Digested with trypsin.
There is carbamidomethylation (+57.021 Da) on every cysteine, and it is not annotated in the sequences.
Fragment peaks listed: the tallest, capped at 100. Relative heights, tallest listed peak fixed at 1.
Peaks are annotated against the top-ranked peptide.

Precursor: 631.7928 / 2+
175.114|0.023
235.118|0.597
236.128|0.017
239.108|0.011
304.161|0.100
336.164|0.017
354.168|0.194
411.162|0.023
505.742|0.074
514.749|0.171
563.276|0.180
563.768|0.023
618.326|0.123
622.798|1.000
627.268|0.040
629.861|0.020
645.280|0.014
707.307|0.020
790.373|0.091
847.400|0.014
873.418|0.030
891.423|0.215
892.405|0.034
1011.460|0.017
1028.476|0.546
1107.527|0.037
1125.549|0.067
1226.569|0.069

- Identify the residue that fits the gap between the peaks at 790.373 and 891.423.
  That is a gap of 101.050, so it matches threonine (T) (residue mass 101.048).

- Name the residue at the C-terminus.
  Arginine (R).

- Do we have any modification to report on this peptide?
  No modifications to list.

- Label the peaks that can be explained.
  175.114: y1 +R, 304.161: y2 +E, 618.326: y5 +GKE, 790.373: y7 +GD, 891.423: y8 +T, 1028.476: y9 +H, 514.749: y9++, 1125.549: y10 +P, 563.276: y10++, 235.118: b2 +HP, 645.280: b6, 873.418: y8-H2O, 1011.460: y9-NH3, 505.742: y9-H2O++, 1107.527: y10-H2O, 354.168: b3-H2O, 627.268: b6-H2O, 622.798: parent-H2O++, 336.164: internal-PHT, 411.162: internal-HTGD, 563.768: y10++ iso1

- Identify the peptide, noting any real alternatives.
    HPHTGDGKEER (99%)

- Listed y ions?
  y1, y2, y5, y7, y8, y9 and y10.

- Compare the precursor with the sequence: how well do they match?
  Compared with the calculated m/z (631.7973), the error amounts to -7.1 ppm.

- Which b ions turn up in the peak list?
  b2 and b6.